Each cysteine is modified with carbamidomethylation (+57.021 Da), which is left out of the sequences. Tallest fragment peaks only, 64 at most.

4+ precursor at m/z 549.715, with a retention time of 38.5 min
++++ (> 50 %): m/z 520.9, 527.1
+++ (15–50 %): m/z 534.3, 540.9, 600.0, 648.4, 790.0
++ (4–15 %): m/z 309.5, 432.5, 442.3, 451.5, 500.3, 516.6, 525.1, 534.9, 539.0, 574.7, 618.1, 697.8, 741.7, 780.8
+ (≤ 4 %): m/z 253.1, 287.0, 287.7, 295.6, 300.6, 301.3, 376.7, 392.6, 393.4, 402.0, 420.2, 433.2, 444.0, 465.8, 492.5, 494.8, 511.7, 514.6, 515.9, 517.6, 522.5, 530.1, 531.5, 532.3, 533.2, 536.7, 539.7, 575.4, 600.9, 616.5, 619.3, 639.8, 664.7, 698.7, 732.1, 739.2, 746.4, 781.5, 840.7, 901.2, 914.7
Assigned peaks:
y(8)++	574.7
y(9)++	648.4
y(10)++	697.8
y(12)++	790.0
y(12)+++	527.1
b(5)+	618.1
b(8)++	451.5
y(12)-H2O+++	520.9
b(5)+ 13C	619.3
Best hit: DHS[+79.9663]PTPSVFNS[+79.9663]DEERYR
Posterior probability: 0.80
Other contenders: DHS[+79.9663]PTPSVFNSDEERY[+79.9663]R (0.05); DHSPT[+79.9663]PSVFNS[+79.9663]DEERYR (0.05)
Measured neutral mass: 2194.831 Da

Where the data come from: Species: Mus musculus. Conditions of this sample: run type: fraction series; material: testis; extract: phosphopeptides, SCX-IMAC enrichment; fraction: 9. Digestion protease: trypsin. Tandem mass spectra were obtained on LTQ Orbitrap by means of CID fragmentation. Low-resolution MS/MS; allow 0.5 m/z on fragment masses.